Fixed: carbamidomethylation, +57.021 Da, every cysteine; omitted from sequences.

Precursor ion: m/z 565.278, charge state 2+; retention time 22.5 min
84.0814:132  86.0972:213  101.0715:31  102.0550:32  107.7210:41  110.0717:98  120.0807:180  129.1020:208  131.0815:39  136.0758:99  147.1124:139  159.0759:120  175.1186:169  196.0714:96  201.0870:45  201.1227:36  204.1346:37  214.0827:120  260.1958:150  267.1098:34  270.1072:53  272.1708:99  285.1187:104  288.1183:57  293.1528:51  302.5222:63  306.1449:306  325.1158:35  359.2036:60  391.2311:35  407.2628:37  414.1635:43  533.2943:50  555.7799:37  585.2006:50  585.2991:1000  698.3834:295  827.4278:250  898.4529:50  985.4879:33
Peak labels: 175.1186: y1; 272.1708: y2; 359.2036: y3; 585.2991: y5; 293.1528: y5(2+); 698.3834: y6; 827.4278: y7; 898.4529: y8; 985.4879: y9; 214.0827: b3-H2O; 285.1187: b4-H2O; 414.1635: b5-H2O; 131.0815: int SA-CO; 159.0759: int SA; 201.0870: int AE; 270.1072: int SAE-H2O; 288.1183: int SAE; 86.0972: imm(L/I); 102.0550: imm(E)
Plausible peptides: {"GSSAELPESPR": "near certain, 99%"}
Mods: none; Molecular formula: C46H76N14O19; Intensity explained: 60%; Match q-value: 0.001; Protein's organism: Frankia alni; Neutral mass: 1128.541 Da

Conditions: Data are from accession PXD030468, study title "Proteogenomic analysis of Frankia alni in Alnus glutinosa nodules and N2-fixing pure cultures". Organism: Frankia alni. The sample: strain: ACN14a. Digestion: trypsin. The instrument was Q Exactive HF.